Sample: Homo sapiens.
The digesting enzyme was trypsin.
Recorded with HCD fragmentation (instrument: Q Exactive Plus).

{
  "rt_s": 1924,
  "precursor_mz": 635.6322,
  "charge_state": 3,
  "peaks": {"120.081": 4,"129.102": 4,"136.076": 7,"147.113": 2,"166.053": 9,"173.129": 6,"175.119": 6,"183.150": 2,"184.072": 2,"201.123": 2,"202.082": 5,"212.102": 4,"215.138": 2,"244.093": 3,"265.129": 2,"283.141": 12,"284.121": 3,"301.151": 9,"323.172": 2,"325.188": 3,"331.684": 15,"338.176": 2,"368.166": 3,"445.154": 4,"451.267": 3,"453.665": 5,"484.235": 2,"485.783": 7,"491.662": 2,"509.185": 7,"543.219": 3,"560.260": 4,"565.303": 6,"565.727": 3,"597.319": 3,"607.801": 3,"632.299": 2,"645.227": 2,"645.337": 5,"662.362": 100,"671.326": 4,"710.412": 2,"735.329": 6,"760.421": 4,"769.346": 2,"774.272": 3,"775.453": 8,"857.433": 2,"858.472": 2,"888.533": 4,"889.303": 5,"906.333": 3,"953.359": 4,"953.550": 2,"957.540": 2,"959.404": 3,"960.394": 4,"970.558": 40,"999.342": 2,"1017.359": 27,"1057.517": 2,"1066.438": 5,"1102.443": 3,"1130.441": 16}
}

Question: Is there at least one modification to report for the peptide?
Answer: Yes. On the peptide: oxidation on M3.

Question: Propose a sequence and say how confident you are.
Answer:
* SGM(+15.99)SHEEDQLIPNLYR, probability 99%

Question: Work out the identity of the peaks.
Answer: 175.119: y1 +R | 451.267: y3 +LY | 565.303: y4 +N | 662.362: y5 +P | 331.684: y5²⁺ | 775.453: y6 +I | 888.533: y7 +L | 645.227: b6 | 774.272: b7 +E | 889.303: b8 +D | 445.154: b8²⁺ | 1017.359: b9 +Q | 509.185: b9²⁺ | 1130.441: b10 +L | 565.727: b10²⁺ | 645.337: y5-NH3 | 323.172: y5-NH3²⁺ | 953.359: b9-CH4SO | 999.342: b9-H2O | 1066.438: b10-CH4SO | 1102.443: a10 | 212.102: internal-PN | 244.093: internal-DQ | 325.188: internal-IPN | 136.076: immonium Y

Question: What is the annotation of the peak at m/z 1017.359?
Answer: m/z 1017.359 corresponds to b9, i.e. the first 9 residues (SGMSHEEDQ), charge 1+.

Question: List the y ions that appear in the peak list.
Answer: y1, y3, y4, y5, y6 and y7.

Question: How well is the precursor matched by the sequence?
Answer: Referenced to the computed m/z of 635.6318, the error is +0.7 ppm.